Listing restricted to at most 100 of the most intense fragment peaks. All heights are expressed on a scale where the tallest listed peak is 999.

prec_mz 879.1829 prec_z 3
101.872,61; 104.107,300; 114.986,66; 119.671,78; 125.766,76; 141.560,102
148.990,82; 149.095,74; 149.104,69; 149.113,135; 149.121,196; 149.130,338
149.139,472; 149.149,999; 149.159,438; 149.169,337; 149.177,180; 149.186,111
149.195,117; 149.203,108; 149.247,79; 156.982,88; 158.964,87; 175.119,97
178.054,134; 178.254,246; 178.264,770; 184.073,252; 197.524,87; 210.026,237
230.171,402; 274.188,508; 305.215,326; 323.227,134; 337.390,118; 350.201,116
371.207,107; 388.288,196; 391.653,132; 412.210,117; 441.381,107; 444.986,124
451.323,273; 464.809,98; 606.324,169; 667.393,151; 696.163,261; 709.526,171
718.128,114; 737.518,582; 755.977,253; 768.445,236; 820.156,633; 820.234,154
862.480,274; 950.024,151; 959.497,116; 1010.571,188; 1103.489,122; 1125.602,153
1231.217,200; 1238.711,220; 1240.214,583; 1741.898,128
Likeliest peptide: [TMTpro]-K[TMTpro]PK[TMTpro]EDDLETSEK[TMTpro]
Posterior probability: 99%
Chemical formula: C91[13C]28H199N19[15N]8O37 | Theoretical neutral mass: 2634.5222 Da | Cleavages seen: 6 of 11
Fragment annotation:
ion	m/z
b1	737.52
intact tag	305.22
y1	451.32
b5++	755.98
y4	768.45
y6	1010.57
a1	709.53
y7	1125.60
y3	667.39
y11++	950.02

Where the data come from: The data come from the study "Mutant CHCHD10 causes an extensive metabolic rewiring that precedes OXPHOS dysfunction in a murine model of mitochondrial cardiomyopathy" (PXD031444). The sample derives from Mus musculus. Sample details: material: heart. The proteins were cleaved with trypsin. Instrument = Orbitrap Fusion Lumos; fragmentation = HCD.